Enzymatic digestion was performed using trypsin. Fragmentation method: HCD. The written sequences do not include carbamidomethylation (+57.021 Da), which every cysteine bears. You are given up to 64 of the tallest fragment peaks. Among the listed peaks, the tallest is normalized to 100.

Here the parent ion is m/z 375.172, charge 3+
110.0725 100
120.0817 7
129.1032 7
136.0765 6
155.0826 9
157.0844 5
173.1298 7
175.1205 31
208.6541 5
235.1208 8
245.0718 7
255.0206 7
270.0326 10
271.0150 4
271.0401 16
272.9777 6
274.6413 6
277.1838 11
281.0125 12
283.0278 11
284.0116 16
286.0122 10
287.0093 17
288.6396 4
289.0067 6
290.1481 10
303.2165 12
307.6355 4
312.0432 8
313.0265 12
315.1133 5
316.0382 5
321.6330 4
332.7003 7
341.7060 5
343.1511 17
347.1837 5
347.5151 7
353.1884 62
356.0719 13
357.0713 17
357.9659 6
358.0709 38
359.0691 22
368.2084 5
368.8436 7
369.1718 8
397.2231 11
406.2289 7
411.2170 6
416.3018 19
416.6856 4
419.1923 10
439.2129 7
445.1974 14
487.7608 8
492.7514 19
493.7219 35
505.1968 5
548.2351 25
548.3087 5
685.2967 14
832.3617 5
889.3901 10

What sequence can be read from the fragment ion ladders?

Taking the precursor at m/z 375.172 with its charge of 3+, we get a neutral mass of 1122.494 Da.

Reading the y ions from the C-terminus, with water plus a proton (19.018) as the start:
y1 175.1205: +156.1027 = R
y2 290.1481: +115.0276 = D
y3 419.1923: +129.0442 = E
y4 548.2351: +129.0428 = maybe E
y5 685.2967: +137.0616 = H
y6 832.3617: +147.0650 = F
y7 889.3901: +57.0284 = G
MH+ exceeds the last y ion by 234.11, corresponding to possibly A + Y, or F + S, or H + P

b ladder, starting at 1.007 for a proton, read from the N-terminus:
b2 235.1208: +234.1135 = possibly A + Y, or F + S, or H + P
b4 439.2129: +204.0921 = possibly F + G

Putting the steps together: <gap 234.1135>GFH<gap 129.0428>EDR. This is not a full sequence.

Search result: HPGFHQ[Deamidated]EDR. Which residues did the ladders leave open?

HP accounts for the 234.1135 gap (calc. 234.112).
Q[Deamidated] accounts for the 129.0428 gap (calc. 129.043).
Total: 1122.484 Da calculated, 1122.494 Da from the precursor.

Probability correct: 99%
What each peak is: 110.0725: imm H | 120.0817: imm F | 175.1205: y1 | 235.1208: b2 | 288.6396: b5^2 | 290.1481: y2 | 343.1511: y5^2 | 369.1718: precursor-H2O^3 | 411.2170: a4 | 416.6856: y6^2 | 419.1923: y3 | 439.2129: b4 | 445.1974: y7^2 | 493.7219: y8^2 | 548.2351: y4 | 685.2967: y5 | 832.3617: y6 | 889.3901: y7